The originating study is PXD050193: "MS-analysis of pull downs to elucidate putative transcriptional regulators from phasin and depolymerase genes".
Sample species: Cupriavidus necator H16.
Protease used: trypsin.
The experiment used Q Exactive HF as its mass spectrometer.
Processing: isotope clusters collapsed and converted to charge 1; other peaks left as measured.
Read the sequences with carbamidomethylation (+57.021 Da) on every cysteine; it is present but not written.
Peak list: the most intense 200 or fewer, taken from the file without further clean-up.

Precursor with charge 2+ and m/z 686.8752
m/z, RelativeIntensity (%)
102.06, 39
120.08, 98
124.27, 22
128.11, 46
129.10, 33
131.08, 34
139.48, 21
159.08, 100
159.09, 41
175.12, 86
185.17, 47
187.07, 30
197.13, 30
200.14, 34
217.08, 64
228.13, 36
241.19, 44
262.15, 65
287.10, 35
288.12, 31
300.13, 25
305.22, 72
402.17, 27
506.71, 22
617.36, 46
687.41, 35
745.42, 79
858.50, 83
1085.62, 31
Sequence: TGENLLQLLESR (almost certain)
PTMs: none; Monoisotopic mass: 1371.7358 Da; Precursor error: +0.0 ppm; Share of listed intensity explained: 58%; Bonds covered: 8 of 11; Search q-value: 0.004; Termini: one end was not made by the enzyme; Stretches of unproven order: T1-G2, L8-E10
Assignments:
- Imm-E, 102.06
- a2, 131.08
- b2, 159.08
- y1, 175.12
- internal GE, 187.07
- internal NL-CO, 200.14
- internal ES, 217.08
- internal NL, 228.13
- y2, 262.15
- b3, 288.12
- b4, 402.17
- y5, 617.36
- y6, 745.42
- y7, 858.50
- y9, 1085.62